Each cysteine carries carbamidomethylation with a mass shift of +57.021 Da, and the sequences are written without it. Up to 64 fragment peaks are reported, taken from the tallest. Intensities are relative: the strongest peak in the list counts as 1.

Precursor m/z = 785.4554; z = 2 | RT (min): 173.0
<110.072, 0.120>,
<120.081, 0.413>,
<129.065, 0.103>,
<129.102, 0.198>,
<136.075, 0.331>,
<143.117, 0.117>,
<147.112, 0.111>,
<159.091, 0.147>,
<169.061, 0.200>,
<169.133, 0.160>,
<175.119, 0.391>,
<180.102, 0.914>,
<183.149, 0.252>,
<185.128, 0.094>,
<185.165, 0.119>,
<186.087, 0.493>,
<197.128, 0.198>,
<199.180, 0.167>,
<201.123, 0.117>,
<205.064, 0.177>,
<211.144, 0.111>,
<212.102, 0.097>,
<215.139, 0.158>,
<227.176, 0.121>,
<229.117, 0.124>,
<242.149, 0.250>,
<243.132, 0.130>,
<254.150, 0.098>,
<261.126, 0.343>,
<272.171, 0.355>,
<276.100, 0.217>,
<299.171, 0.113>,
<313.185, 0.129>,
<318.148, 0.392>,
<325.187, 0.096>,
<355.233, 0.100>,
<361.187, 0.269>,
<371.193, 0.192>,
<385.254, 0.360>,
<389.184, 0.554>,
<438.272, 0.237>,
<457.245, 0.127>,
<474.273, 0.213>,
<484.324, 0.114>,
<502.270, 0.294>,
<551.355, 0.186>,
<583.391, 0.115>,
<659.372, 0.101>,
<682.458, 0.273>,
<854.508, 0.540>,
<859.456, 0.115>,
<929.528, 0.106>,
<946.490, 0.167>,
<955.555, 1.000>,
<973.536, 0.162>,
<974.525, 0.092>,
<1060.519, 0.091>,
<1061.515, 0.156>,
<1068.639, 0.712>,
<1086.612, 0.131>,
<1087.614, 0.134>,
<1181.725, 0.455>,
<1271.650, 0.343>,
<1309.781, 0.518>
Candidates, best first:
- LM(+15.99)GALLTGDVVVLPR (99%)
Chemical formula: C70H124N18O20S; Calculated monoisotopic mass: 1568.8960 Da; Error: +0.2 ppm; Explained intensity: 63%; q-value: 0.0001; Observed mass: 1568.896 Da; Residues the ladder does not order: L1-M2, G8-D9
Fragment assignments:
y1	175.119
y2	272.171
y3	385.254
y4	484.324
y5	583.391
y6	682.458
y8	854.508
y9	955.555
y10	1068.639
y11	1181.725
y13	1309.781
b2	261.126
b3	318.148
b4	389.184
b5	502.270
b2-CH4SO	197.128
b3-CH4SO	254.150
b4-CH4SO	325.187
b5-CH4SO	438.272
b6-CH4SO	551.355
a4	361.187
a5	474.273
int. GA	129.065
int. LP-CO	183.149
int. AL	185.128
int. LL-CO	199.180
int. M(+15.99)G	205.064
int. LP	211.144
int. LT	215.139
int. LL	227.176
int. GAL	242.149
int. M(+15.99)GA	276.100
int. GALL	355.233
int. GDVV	371.193

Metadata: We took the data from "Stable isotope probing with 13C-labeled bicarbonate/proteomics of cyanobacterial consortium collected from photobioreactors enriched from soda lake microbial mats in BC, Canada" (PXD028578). Sample details: organism: cyanobacterial consortium (Candidatus Phormidium alkaliphilum with heterotrophic bacteria); material: cell pellet; treatment: 13C-bicarbonate (2% 13C); setting: stirred photobioreactor, 16:8 h light:dark. Proteins were proteolysed with trypsin. MS2 spectra: HCD, acquired on Q Exactive.